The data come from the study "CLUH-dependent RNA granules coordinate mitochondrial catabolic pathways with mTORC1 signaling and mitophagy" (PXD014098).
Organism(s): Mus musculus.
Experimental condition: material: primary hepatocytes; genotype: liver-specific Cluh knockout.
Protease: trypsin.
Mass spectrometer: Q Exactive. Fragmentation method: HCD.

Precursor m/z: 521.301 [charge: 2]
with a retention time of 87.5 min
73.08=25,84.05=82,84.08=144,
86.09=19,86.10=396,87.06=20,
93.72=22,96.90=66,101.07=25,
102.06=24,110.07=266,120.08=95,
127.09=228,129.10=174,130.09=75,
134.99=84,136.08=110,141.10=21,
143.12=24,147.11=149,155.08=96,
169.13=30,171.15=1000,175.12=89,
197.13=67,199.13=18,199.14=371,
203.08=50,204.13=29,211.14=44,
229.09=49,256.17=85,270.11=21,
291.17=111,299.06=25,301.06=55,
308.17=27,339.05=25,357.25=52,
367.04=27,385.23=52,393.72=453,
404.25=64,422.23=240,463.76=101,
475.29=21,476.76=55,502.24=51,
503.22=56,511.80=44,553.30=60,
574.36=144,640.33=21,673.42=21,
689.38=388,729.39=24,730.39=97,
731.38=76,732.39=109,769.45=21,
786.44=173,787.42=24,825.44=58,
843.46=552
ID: VVGPN[Deamidated]GLLSGK
Chance of being right: 0.99
Also possible: -
Formula: C46H80N12O15
Calculated monoisotopic mass: 1040.5866 Da
Matched intensity: 69%
Backbone bonds with an ion: 8 of 10
Peak identities: y1 147.11; y2 204.13; y3 291.17; y4 404.25; y6 574.36; y7 689.38; y8 786.44; y8²⁺ 393.72; y9 843.46; y9²⁺ 422.23; b2 199.14; b3 256.17; y1-H2O 129.10; y1-NH3 130.09; y9-H2O 825.44; a2 171.15; internal GP-CO 127.09; internal GP 155.08; internal GPN[Deamidated] 270.11; imm. K-NH3 84.08; imm. L/I 86.10